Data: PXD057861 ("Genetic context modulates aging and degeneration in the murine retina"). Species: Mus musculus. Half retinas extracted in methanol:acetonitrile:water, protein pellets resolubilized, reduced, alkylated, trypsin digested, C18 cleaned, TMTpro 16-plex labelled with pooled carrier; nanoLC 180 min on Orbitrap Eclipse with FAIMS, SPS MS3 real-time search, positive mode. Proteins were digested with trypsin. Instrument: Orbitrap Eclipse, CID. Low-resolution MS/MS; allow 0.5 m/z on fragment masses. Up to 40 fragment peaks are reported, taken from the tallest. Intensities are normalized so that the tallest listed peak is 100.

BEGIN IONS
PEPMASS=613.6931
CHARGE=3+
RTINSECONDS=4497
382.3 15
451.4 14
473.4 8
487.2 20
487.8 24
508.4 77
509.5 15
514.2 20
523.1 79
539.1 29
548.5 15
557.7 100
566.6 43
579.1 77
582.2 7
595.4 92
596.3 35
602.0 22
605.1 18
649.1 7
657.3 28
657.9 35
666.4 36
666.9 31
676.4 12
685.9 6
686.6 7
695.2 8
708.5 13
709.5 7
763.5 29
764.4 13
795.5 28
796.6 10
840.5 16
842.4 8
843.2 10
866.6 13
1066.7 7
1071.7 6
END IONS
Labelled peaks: 382.3 = b4 2+, 451.4 = y1, 487.2 = b6 2+, 508.4 = y2, 509.5 = y2 13C, 523.1 = b7 2+, 539.1 = y8 2+, 566.6 = b8 2+, 582.2 = y9 2+, 595.4 = y3, 596.3 = y3 13C, 666.4 = b10 2+, 676.4 = b3, 695.2 = b11 2+, 708.5 = y4, 709.5 = y4 13C, 763.5 = b4, 764.4 = b4 13C, 795.5 = y5, 796.6 = y5 13C, 866.6 = y6
Best candidate: [+304.2071]-FSHSPLASLSGK[+304.2071]
Confidence: very strong, 99%
Mods: a TMTpro tag on the N-terminus and a TMTpro tag on K12
Share of listed intensity explained: 57%
Bond coverage: 8 of 11
Protein: Potassium voltage-gated channel subfamily B member 1 (Kcnb1, Q03717)
Measured neutral mass: 1838.057 Da